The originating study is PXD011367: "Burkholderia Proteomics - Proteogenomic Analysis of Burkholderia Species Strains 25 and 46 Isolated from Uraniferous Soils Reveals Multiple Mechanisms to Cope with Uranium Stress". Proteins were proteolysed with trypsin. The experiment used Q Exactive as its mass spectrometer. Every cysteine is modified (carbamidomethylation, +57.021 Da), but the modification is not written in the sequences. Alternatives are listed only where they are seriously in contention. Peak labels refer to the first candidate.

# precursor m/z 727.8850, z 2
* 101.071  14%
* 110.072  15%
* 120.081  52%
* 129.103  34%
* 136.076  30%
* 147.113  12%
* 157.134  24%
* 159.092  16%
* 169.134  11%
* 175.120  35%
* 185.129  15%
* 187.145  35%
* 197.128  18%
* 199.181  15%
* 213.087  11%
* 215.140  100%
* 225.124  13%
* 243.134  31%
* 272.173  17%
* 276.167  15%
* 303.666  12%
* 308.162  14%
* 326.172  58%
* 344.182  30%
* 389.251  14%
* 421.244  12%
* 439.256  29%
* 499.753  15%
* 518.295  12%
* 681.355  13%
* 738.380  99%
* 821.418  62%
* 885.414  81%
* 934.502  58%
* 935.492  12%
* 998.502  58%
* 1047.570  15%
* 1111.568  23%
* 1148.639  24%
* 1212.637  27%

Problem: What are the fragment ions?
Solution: 175.120 [y1 +R]; 276.167 [y2 +T]; 389.251 [y3 +I]; 518.295 [y4 +E]; 681.355 [y5 +Y]; 738.380 [y6 +G]; 885.414 [y7 +M[Oxidation]]; 998.502 [y8 +L]; 499.753 [y8^2+]; 1111.568 [y9 +L]; 1212.637 [y10 +T]; 243.134 [b2 +EI]; 344.182 [b3 +T]; 821.418 [y7-64]; 934.502 [y8-64]; 1148.639 [y10-64]; 225.124 [b2-18]; 326.172 [b3-18]; 439.256 [b4-18]; 215.140 [a2]; 136.076 [Y immonium]

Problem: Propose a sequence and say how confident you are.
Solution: EITLLM[Oxidation]GYEITR - 0.99

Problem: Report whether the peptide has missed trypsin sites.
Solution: The peptide contains none.

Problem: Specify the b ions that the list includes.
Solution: b2 and b3.

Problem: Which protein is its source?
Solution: Uracil phosphoribosyltransferase (upp, A0A1B4PTU5, Burkholderia cepacia), residues 41 to 52; the same sequence is also encoded elsewhere (other genes: 1).

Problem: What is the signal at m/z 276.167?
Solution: At m/z 276.167 the ion is y2, which denotes the last 2 residues (TR), charge 1+.